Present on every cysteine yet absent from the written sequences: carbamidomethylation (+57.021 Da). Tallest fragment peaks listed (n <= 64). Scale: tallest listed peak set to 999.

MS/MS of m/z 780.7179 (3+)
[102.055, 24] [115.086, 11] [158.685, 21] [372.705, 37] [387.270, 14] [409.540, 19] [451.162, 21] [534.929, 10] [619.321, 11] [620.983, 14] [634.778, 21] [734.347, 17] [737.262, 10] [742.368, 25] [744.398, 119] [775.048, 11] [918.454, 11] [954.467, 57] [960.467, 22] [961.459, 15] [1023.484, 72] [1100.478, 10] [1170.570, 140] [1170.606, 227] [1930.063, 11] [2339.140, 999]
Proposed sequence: DGLRNPETASEPLSEPESQRK
Chance of being right: 90%
Modifications: none
Theoretical neutral mass: 2339.1353 Da
Precursor error: -1.5 ppm
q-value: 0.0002
From protein: Mitoguardin 2 (MIGA2, Q7L4E1)
Residues: 211-231
Precursor neutral mass: 2339.132 Da
Stretches of unproven order: D1-A9, S10-E11, P12-L13, P16-K21
Annotated peaks: 102.06 imm. E; 372.71 y6++; 734.35 b14++; 744.40 y6; 775.05 prec-NH3+++; 954.47 b9; 960.47 y8; 1023.48 b10-H2O; 1170.57 prec++; 1170.61 y10

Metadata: The material is from Homo sapiens. The protease used was trypsin. Instrument = Q Exactive Plus. Processing: isotope clusters collapsed and converted to charge 1; other peaks left as measured.